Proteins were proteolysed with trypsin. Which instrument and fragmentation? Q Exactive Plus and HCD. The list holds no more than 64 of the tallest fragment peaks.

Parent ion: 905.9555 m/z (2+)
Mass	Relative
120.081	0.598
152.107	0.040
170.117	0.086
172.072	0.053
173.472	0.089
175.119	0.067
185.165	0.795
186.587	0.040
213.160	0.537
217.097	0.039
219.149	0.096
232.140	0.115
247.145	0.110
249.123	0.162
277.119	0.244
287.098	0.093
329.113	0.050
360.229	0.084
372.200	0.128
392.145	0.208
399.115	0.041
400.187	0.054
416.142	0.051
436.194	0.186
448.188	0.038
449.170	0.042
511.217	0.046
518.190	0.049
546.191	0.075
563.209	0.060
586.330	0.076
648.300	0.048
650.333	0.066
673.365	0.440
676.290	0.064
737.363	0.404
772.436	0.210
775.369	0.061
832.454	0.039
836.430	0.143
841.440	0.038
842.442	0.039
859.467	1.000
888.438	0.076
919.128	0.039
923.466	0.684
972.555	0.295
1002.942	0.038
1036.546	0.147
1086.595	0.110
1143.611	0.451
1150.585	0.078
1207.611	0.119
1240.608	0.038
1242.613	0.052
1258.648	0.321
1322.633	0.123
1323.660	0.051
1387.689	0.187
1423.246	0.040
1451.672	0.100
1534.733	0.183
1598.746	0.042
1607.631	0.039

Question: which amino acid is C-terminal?
R = arginine.

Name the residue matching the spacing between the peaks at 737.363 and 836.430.
Delta = 99.067; match: valine (V) (residue mass 99.068).

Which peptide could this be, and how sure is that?
IVFEDGNISVSK[+86.0368]GM[+15.9949]GR
Posterior probability: 0.90

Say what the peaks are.
y8-CH4SO+ (859.467) | a2+ (185.165) | y8+ (923.466) | immonium F (120.081) | b2+ (213.160) | y11-CH4SO+ (1143.611) | y6-CH4SO+ (673.365) | y6+ (737.363) | int(FE) (277.119) | y7-CH4SO+ (772.436) | int(FED) (392.145) | y13-CH4SO+ (1387.689) | y4+ (436.194) | int(FE-CO) (249.123) | y9+ (1036.546) | y7+ (836.430) | y4-CH4SO+ (372.200) | y12+ (1322.633) | y11+ (1207.611) | y2+ (232.140) | y10-CH4SO+ (1086.595) | int(VF) (247.145) | y13+ (1451.672) | int(VF-CO) (219.149) | int(DGN) (287.098) | b3+ (360.229) | y10+ (1150.585) | y5-CH4SO+ (586.330) | b8+ (888.438) | y1+ (175.119) | y5+ (650.333) | b7+ (775.369) | int(GN) (172.072) | int(EDGN) (416.142) | y14+ (1598.746) | int(FEDG) (449.170)